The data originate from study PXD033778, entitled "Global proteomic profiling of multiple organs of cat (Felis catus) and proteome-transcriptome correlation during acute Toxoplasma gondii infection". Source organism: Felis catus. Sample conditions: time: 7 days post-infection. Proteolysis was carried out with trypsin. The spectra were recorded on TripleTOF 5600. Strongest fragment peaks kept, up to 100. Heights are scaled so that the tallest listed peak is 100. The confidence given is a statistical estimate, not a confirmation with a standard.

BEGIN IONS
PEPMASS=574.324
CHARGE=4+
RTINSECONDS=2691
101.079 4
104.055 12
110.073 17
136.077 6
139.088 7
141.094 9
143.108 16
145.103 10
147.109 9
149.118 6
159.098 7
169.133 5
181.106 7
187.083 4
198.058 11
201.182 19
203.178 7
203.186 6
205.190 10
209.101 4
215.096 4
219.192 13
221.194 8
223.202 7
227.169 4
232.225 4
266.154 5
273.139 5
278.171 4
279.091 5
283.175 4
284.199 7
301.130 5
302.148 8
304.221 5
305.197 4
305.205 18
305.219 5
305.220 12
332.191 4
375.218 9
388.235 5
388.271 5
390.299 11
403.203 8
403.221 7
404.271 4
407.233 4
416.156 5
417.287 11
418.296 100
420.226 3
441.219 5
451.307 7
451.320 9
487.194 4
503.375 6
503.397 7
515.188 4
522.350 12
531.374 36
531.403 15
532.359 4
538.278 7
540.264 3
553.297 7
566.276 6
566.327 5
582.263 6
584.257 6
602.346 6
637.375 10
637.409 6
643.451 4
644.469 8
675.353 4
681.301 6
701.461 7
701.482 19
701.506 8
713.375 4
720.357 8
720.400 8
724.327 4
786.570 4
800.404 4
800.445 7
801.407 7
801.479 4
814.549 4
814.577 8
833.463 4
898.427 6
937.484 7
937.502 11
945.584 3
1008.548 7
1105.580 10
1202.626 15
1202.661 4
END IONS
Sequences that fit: {"[+304.2054]-LILGLMM[+15.9949]PPAHYDAK[+304.2054]": "70%", "[+304.2054]-LILGLM[+15.9949]MPPAHYDAK[+304.2054]": "30%"}
From protein: Annexin (ANXA6, A0ABI7Y8N5); Protein's organism: Felis catus; Observed mass: 2293.267 Da
Assignments under the best match:
b1	418.296
b2	531.374
b4	701.482
immonium H	110.073
y2	522.350
immonium M	104.055
a1	390.299
y5	937.502
y3	637.375
y7	1105.580
y1	451.320
b3	644.469
b5	814.577
y7++	553.297
y4	800.445
y6	1008.548
immonium Y	136.077
internal-PPAHYD	681.301
internal-HYD	416.156
y9++	675.353
a5	786.570
internal-AHYD	487.194
y8	1202.661